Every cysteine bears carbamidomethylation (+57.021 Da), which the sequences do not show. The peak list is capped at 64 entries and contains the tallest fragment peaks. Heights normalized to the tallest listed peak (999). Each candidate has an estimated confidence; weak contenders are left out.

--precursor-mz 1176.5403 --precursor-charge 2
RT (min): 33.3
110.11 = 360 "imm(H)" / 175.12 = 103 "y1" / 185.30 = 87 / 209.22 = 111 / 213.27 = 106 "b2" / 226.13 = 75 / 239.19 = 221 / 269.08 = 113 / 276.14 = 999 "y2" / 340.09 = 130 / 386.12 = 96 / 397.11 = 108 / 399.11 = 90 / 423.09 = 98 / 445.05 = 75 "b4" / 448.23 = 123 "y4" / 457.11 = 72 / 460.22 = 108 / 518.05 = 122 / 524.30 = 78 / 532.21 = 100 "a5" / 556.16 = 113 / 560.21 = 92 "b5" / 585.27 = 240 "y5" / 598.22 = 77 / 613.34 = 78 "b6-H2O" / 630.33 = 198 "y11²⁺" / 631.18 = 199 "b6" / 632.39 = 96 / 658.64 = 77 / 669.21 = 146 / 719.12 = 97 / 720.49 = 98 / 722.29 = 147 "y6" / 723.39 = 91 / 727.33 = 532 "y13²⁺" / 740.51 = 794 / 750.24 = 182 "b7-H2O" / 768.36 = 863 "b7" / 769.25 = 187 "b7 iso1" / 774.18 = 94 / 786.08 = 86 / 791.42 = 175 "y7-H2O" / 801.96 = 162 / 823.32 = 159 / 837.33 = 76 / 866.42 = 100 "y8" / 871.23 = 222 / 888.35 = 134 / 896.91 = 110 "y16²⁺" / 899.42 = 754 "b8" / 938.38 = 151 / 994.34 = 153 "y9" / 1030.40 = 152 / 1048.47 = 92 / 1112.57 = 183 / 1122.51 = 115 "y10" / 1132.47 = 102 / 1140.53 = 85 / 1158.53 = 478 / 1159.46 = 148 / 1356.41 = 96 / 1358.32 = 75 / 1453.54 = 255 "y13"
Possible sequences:
1. VLMTDAHMPPHQQGSHHGDTR (99%)
PTMs: none
Calculated mass: 2351.0648 Da
Cleavages seen: 15 of 20
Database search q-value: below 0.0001
Observed mass: 2351.066 Da
Order not shown by the fragments: V1-L2, M3-T4, G14-S15, G18-D19

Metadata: Digestion of the proteins employed trypsin. MS/MS acquired on Orbitrap Fusion Lumos. MS2 resolution: low (0.5 m/z tolerance).